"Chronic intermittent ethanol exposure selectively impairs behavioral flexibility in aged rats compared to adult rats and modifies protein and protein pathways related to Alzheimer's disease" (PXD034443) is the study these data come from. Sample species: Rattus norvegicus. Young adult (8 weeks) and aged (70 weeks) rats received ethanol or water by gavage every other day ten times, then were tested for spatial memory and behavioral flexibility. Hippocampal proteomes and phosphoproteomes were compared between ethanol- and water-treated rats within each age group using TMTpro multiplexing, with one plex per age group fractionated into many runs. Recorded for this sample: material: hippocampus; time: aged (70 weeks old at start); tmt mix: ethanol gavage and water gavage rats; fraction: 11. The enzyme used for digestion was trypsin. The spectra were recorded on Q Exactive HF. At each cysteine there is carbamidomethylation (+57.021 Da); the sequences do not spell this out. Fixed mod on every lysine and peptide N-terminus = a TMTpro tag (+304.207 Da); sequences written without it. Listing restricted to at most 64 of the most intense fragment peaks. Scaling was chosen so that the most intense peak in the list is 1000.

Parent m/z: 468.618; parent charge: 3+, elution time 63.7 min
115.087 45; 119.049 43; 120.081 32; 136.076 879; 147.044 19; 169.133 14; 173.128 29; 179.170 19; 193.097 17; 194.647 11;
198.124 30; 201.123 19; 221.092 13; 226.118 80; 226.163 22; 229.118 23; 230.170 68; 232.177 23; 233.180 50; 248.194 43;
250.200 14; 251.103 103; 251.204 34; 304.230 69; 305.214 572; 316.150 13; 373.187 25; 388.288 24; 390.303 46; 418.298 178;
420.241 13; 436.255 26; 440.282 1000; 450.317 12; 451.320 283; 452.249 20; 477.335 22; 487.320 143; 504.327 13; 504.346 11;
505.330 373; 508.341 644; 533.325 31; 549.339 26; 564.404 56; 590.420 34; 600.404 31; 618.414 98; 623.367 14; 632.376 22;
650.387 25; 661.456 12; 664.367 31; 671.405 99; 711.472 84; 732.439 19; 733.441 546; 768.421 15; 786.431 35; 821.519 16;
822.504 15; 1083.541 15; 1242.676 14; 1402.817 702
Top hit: LSLDYGK
Estimated confidence: near certain, 99%
Formula: C52[13C]14H108N10[15N]4O18 | Monoisotopic mass: 1402.8317 Da | Share of listed intensity explained: 59% | Cleavages seen: 6 of 6 | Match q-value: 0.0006 | Measured neutral mass: 1402.832 Da | Residues the ladder does not order: none
Interpreted peaks: [(451.320, "y1"), (226.163, "y1(2+)"), (508.341, "y2"), (671.405, "y3"), (786.431, "y4"), (418.298, "b1"), (505.330, "b2"), (618.414, "b3"), (733.441, "b4"), (768.421, "y4-H2O"), (487.320, "b2-H2O"), (600.404, "b3-H2O"), (390.303, "a1"), (477.335, "a2"), (590.420, "a3"), (173.128, "SL-CO internal"), (193.097, "YG-CO internal"), (201.123, "SL internal"), (221.092, "YG internal"), (229.118, "LD internal"), (316.150, "SLD internal"), (136.076, "immonium Y"), (305.214, "tag ion")]